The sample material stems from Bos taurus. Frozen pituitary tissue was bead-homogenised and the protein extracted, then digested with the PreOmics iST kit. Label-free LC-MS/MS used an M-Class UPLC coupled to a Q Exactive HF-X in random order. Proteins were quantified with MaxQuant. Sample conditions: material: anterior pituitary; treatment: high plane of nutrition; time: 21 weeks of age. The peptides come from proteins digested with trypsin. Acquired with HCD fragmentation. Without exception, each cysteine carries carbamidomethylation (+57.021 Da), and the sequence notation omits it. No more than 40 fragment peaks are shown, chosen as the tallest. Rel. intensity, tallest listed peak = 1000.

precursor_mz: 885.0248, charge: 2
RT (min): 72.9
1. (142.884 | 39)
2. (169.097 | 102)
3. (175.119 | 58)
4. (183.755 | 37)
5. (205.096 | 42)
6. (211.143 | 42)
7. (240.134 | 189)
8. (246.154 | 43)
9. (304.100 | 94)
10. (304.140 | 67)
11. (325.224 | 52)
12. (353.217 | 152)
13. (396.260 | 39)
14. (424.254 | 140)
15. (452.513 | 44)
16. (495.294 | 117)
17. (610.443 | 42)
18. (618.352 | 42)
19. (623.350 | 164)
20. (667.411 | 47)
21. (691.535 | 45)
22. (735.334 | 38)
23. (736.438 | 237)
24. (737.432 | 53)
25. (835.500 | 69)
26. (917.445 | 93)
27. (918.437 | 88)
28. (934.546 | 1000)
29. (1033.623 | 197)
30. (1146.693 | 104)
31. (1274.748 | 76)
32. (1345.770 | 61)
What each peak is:
175.119 → y1
934.546 → y10
1033.623 → y11
1146.693 → y12
1274.748 → y13
169.097 → b2
240.134 → b3
353.217 → b4
424.254 → b5
495.294 → b6
623.350 → b7
736.438 → b8
835.500 → b9
325.224 → a4
396.260 → a5
Top candidate: PAALAAQLVPAPAPAAALR
How sure: 99%
PTMs: none
Precursor error: -0.5 ppm
Species: Bos taurus
Neutral mass: 1768.035 Da
Order not shown by the fragments: P1-A2, P10-L18